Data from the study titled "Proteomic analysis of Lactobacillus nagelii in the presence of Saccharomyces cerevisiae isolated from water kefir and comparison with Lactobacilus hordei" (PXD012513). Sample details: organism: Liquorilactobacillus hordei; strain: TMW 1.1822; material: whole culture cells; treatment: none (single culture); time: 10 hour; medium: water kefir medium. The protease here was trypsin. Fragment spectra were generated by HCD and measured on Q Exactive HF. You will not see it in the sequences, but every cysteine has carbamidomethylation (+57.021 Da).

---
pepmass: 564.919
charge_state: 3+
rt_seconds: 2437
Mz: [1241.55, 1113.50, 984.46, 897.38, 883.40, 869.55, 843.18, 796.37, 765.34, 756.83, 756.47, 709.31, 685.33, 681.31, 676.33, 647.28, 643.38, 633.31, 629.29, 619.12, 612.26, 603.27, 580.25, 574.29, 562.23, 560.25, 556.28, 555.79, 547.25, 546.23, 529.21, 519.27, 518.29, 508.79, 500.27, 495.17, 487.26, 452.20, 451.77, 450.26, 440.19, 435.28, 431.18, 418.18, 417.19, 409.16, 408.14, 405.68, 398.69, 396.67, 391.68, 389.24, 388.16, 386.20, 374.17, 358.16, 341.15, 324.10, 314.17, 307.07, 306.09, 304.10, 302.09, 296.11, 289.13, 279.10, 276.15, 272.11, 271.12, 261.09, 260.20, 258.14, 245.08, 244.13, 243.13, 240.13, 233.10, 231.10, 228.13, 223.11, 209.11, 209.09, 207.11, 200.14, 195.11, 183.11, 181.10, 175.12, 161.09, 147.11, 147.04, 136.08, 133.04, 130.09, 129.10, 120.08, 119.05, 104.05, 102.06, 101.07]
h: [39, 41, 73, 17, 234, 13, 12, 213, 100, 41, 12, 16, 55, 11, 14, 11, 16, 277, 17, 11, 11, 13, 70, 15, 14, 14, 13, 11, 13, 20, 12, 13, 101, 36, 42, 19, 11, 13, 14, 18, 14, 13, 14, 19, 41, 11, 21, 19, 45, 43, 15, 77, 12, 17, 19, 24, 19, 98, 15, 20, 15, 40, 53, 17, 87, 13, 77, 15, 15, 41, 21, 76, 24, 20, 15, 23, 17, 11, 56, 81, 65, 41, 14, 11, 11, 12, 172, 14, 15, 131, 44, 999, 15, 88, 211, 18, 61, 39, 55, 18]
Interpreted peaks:
mz,ion
147.11,y1 +K
276.15,y2 +E
389.24,y3 +L
518.29,y4 +E
633.31,y5 +D
796.37,y6 +Y
398.69,y6++
883.40,y7 +S
984.46,y8 +T
1113.50,y9 +E
1241.55,y10 +Q
685.33,y11++ +K
765.34,y12++ +C
324.10,b2 +YC
452.20,b3 +K
580.25,b4 +Q
709.31,b5 +E
405.68,b6++ +T
897.38,b7 +S
129.10,y1-H2O
130.09,y1-NH3
258.14,y2-H2O
500.27,y4-H2O
676.33,y11-H2O++
756.83,y12-NH3++
306.09,b2-H2O
562.23,b4-H2O
396.67,b6-H2O++
440.19,b7-H2O++
296.11,a2
231.10,internal ET
243.13,internal EL
245.08,internal DE
279.10,internal YD
289.13,internal CK
358.16,internal DEL
408.14,internal YDE
417.19,internal CKQ
495.17,internal SYDE
546.23,internal CKQE
101.07,Imm-Q
102.06,Imm-E
133.04,Imm-C(cam)
136.08,Imm-Y
Interpretation: YCKQETSYDELEK (99%)
PTMs: only the fixed ones
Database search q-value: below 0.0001
Species: Liquorilactobacillus hordei
Order not fixed by the main ion series: none